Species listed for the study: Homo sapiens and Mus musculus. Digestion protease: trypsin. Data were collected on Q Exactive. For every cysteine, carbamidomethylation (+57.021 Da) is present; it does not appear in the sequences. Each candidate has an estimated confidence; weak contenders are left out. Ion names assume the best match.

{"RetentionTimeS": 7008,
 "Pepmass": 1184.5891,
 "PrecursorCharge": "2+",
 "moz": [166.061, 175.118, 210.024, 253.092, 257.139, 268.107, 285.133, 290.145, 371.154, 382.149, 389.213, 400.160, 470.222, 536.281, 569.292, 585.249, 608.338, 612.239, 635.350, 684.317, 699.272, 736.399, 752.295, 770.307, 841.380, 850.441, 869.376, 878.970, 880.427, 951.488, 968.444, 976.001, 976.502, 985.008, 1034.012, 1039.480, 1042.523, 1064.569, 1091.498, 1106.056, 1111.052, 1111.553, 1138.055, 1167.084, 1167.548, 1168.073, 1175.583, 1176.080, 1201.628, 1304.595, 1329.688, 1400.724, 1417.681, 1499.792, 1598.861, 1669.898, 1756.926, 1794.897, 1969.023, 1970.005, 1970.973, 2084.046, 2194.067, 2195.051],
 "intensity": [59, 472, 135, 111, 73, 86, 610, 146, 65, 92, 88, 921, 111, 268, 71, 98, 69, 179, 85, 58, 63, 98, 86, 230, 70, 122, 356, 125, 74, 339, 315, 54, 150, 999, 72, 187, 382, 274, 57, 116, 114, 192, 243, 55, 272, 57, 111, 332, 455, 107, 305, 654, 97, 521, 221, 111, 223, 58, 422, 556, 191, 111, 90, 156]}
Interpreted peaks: 175.118 -> y1 +R, 290.145 -> y2 +D, 389.213 -> y3 +V, 536.281 -> y4 +F, 635.350 -> y5 +V, 736.399 -> y6 +T, 850.441 -> y7 +N, 951.488 -> y8 +T, 1064.569 -> y9 +L, 1201.628 -> y10 +H, 1329.688 -> y11 +Q, 1400.724 -> y12 +A, 1499.792 -> y13 +V, 1598.861 -> y14 +V, 1669.898 -> y15 +A, 1756.926 -> y16 +S, 878.970 -> y16(2+), 1969.023 -> y18 +PD, 985.008 -> y18(2+), 2084.046 -> y19 +D, 1042.523 -> y19(2+), 1111.052 -> y20(2+) +H, 285.133 -> b2 +FH, 400.160 -> b3 +D, 612.239 -> b5 +PD, 699.272 -> b6 +S, 770.307 -> b7 +A, 869.376 -> b8 +V, 968.444 -> b9 +V, 1039.480 -> b10 +A, 1167.548 -> b11 +Q, 1304.595 -> b12 +H, 1417.681 -> b13 +L, 2194.067 -> b20, 976.001 -> y18-18(2+), 976.502 -> y18-17(2+), 1034.012 -> y19-17(2+), 382.149 -> b3-18, 752.295 -> b7-18, 257.139 -> a2, 841.380 -> a8, 1175.583 -> precursor-18(2+), 1176.080 -> precursor-17(2+), 253.092 -> int HD, 371.154 -> int PDSA, 470.222 -> int PDSAV, 569.292 -> int PDSAVV, 1111.553 -> y20(2+) iso1
Best match: FHDPDSAVVAQHLTNTVFVDR
Match confidence: 0.99
Monoisotopic mass: 2367.1608 Da | Precursor error: +1.2 ppm | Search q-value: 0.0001 | Observed mass: 2367.164 Da | Residues whose order the peaks leave open: P4-D5